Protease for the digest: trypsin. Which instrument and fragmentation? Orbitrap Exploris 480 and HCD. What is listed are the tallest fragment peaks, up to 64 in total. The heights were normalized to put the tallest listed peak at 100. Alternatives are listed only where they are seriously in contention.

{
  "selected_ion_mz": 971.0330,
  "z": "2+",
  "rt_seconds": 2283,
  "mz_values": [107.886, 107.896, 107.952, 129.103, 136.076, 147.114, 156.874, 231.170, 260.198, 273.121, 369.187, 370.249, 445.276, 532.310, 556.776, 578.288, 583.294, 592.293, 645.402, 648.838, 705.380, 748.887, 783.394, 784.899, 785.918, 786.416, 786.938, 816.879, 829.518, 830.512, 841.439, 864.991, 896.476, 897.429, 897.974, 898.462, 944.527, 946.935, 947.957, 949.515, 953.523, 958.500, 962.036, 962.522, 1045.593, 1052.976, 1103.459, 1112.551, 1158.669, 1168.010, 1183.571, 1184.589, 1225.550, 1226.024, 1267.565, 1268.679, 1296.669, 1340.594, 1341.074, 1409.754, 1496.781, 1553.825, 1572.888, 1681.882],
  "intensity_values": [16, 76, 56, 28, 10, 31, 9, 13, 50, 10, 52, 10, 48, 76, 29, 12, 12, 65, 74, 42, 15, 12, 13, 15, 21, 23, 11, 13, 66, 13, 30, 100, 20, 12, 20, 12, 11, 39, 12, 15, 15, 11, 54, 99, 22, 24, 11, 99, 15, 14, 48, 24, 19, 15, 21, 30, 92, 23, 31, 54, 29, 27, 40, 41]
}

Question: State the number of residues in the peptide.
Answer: It has 18 residues.

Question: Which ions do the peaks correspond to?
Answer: 129.103 y1-H2O+; 147.114 y1+; 260.198 y2+; 273.121 int. SGQ; 369.187 b3+; 370.249 y3-H2O+; 445.276 y4+; 532.310 y5+; 556.776 b10++; 583.294 b11-H2O++; 592.293 b11++; 645.402 y6+; 648.838 b12++; 705.380 b13++; 748.887 b14++; 783.394 b7+; 786.938 y15++; 829.518 y8+; 841.439 b16++; 864.991 y16++; 896.476 b8+; 897.974 b17++; 944.527 y9+; 962.036 parent-H2O++; 962.522 parent-NH3++; 1045.593 y10+; 1112.551 b10+; 1158.669 y11+; 1183.571 b11+; 1268.679 a12+; 1296.669 b12+; 1409.754 b13+; 1496.781 b14+; 1553.825 b15+; 1572.888 y15+; 1681.882 b16+

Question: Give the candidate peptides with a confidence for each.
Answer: PDRPMSVLTDAILSGQLK 99%

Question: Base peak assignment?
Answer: That's y16++ at m/z 864.991, in other words the last 16 residues (RPMSVLTDAILSGQLK), charge 2+.